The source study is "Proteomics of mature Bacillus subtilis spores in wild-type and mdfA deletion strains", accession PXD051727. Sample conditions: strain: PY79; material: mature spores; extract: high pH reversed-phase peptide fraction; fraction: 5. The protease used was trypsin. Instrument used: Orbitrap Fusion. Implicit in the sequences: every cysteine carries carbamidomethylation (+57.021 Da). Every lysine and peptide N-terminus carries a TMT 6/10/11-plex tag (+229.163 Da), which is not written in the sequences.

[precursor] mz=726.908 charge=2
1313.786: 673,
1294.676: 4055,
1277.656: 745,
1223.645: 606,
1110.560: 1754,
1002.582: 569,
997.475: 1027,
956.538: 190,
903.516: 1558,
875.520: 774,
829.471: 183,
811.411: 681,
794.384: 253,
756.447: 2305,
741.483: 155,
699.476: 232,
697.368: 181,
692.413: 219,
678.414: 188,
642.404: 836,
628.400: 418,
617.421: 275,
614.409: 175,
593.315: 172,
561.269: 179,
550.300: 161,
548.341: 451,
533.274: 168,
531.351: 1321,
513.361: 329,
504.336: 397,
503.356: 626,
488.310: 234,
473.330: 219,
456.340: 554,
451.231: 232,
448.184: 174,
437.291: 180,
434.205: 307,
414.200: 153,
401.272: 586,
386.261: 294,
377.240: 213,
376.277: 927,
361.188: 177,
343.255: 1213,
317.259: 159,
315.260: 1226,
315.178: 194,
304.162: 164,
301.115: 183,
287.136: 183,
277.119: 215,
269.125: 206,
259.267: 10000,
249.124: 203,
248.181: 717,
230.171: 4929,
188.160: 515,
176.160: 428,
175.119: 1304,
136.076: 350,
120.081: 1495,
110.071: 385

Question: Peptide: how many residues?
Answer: A total of 10 residues.

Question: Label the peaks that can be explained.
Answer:
mz,ion
175.119,y1
304.162,y2
451.231,y3
550.300,y4
697.368,y5
811.411,y6
997.475,y8
1110.560,y9
343.255,b1
456.340,b2
513.361,b3
642.404,b4
756.447,b5
903.516,b6
1002.582,b7
287.136,y2-NH3
434.205,y3-NH3
533.274,y4-NH3
794.384,y6-NH3
315.260,a1
614.409,a4
875.520,a6
301.115,GEN internal
361.188,NFV internal
414.200,LGEN internal
448.184,GENF internal
120.081,imm(F)
230.171,tag ion

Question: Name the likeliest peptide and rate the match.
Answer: ILGENFVFER
Certainty: 99%

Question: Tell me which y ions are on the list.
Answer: y1, y2, y3, y4, y5, y6, y8 and y9.